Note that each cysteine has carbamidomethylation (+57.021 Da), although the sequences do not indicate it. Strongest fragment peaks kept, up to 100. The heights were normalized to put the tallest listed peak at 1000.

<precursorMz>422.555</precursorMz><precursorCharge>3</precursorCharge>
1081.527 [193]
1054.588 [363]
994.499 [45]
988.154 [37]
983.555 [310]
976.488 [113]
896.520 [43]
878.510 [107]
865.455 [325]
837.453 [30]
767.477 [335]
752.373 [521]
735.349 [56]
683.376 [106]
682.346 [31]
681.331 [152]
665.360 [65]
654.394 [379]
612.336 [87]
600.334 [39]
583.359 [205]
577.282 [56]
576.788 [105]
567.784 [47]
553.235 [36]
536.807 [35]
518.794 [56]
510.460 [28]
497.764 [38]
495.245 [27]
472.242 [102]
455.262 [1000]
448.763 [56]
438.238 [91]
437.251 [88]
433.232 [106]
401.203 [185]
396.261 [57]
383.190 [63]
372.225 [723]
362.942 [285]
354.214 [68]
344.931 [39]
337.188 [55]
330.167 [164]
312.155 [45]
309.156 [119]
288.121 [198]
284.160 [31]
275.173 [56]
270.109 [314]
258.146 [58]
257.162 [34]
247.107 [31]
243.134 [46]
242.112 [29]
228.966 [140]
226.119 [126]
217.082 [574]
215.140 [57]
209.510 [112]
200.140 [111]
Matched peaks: y2 +QK = 275.173; y3 +P = 372.225; y4 +T(+79.97) = 553.235; y5 +K = 681.331; y6 +A = 752.373; y7 +L = 865.455; y7++ = 433.232; y8 +E = 994.499; y9 +S = 1081.527; y10++ +A = 576.788; b4 = 401.203; y2-H2O = 257.162; y2-NH3 = 258.146; y3-H2O = 354.214; y4-H3PO4 = 455.262; y5-H3PO4 = 583.359; y6-H3PO4 = 654.394; y6-NH3 = 735.349; y7-H3PO4 = 767.477; y8-H3PO4 = 896.520; y8-H2O = 976.488; y8-H3PO4++ = 448.763; y9-H3PO4 = 983.555; y10-H3PO4 = 1054.588; y10-H2O++ = 567.784; b4-H2O = 383.190; internal-AK = 200.140; internal-EL-CO = 215.140; internal-SE = 217.082; internal-PQ = 226.119; internal-EL = 243.134; internal-ASE-H2O = 270.109; internal-ASE = 288.121; internal-SEL-H2O = 312.155; internal-SEL = 330.167
Match: LASELAKT(+79.97)PQK
Confidence: 99%
Molecular formula: C52H93N14O20P
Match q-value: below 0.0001
Protein: Origin recognition complex subunit 2 (ORC2, Q13416)
Species: Homo sapiens

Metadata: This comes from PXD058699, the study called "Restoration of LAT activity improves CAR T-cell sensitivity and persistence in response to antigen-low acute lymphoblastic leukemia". The sample was taken from Homo sapiens. Digestion was done with trypsin. Recorded on Q Exactive HF-X. These are deconvoluted peaks, so an ion of higher charge, the precursor included, can appear at its 1+ m/z.